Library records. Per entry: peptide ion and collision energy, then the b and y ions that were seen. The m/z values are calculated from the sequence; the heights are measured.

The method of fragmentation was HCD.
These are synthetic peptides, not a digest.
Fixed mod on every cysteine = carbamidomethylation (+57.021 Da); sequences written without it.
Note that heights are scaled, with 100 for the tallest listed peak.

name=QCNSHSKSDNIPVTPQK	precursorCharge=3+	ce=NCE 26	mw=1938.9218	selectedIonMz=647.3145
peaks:
147.113[8.0] y1
289.096[1.9] b2
335.200[21.5] y6++
372.224[16.5] y3
421.682[2.2] b7++
473.272[3.1] y4
522.712[2.5] b9++
579.733[6.0] b10++
636.275[32.8] b11++
657.357[5.6] y12++
669.393[100.0] y6
725.886[2.2] y13++
784.860[5.1] b14++
826.424[6.3] y15++
896.520[5.8] y8
906.439[3.0] y16++
1271.543[1.9] b11

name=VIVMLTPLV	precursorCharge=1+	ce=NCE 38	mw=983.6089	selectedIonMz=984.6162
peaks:
213.160[100.0] b2
231.170[9.7] y2
312.228[68.2] b3
328.223[20.3] y3
429.271[5.6] y4
443.269[11.1] b4

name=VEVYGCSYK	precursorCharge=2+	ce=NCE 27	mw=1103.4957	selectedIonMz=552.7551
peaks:
147.113[2.0] y1
229.118[100.0] b2
310.176[2.1] y2
328.187[14.9] b3
389.165[4.6] y6++
397.208[3.5] y3
438.700[5.7] y7++
491.250[0.6] b4
548.271[0.1] b5
557.239[2.5] y4
614.260[23.2] y5
708.302[0.1] b6
777.324[38.8] y6
795.334[0.1] b7
876.392[52.4] y7
958.398[0.1] b8
1005.435[10.5] y8

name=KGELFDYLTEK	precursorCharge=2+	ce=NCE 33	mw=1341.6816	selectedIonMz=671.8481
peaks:
147.113[68.0] y1
186.124[17.9] b2
276.155[40.3] y2
315.166[25.6] b3
377.203[73.6] y3
428.250[23.4] b4
490.287[24.4] y4
534.274[5.8] b9++
575.319[17.4] b5
653.350[61.3] y5
690.346[50.0] b6
768.377[33.5] y6
853.409[44.2] b7
915.446[56.3] y7
966.493[36.5] b8
1028.530[28.6] y8
1067.541[19.1] b9
1157.573[24.7] y9
1196.583[26.8] b10
1214.594[100.0] y10

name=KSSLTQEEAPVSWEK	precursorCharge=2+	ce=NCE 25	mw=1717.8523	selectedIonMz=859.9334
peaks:
147.113[36.4] y1
216.134[15.2] b2
276.155[41.5] y2
303.166[7.9] b3
416.250[27.2] b4
462.235[36.3] y3
517.298[14.7] b5
536.269[4.9] b10++
549.267[70.8] y4
585.804[4.2] b11++
629.320[3.7] b12++
645.357[22.4] b6
648.335[5.2] y5
708.854[2.7] y12++
722.359[3.5] b13++
745.388[100.0] y6
774.399[26.7] b7
786.881[8.7] b14++
795.886[13.0] y14++
816.425[46.8] y7
903.442[31.5] b8
945.468[42.5] y8
974.479[77.8] b9
1074.510[40.8] y9
1170.600[43.4] b11
1202.569[34.4] y10
1257.632[25.9] b12
1303.616[49.7] y11
1416.701[10.4] y12
1443.711[25.3] b13
1503.733[14.5] y13
1572.754[23.4] b14
1590.765[32.0] y14

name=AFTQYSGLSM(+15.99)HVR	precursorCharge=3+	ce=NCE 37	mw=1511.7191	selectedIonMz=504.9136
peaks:
175.119[98.2] y1
206.127[20.8] y3++
219.113[83.3] b2
274.187[46.4] y2
279.644[5.0] y4++
320.160[16.1] b3
323.160[38.0] y5++
379.703[21.3] y6++
408.213[25.4] y7++
411.246[80.3] y3
451.729[52.9] y8++
533.261[19.1] y9++
558.282[25.0] y4
645.314[100.0] y5
758.398[14.9] y6
815.419[63.9] y7
902.451[80.0] y8
1065.515[43.1] y9

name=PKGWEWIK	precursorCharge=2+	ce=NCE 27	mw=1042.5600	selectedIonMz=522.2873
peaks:
147.113[19.4] y1
226.155[32.9] b2
260.197[5.5] y2
283.176[2.2] b3
392.692[2.3] b6++
446.276[7.6] y3
449.235[1.5] b7++
469.256[1.5] b4
473.761[33.0] y7++
575.319[4.9] y4
598.298[5.0] b5
761.398[6.4] y5
784.378[10.0] b6
818.420[100.0] y6
897.462[18.7] b7
946.515[21.5] y7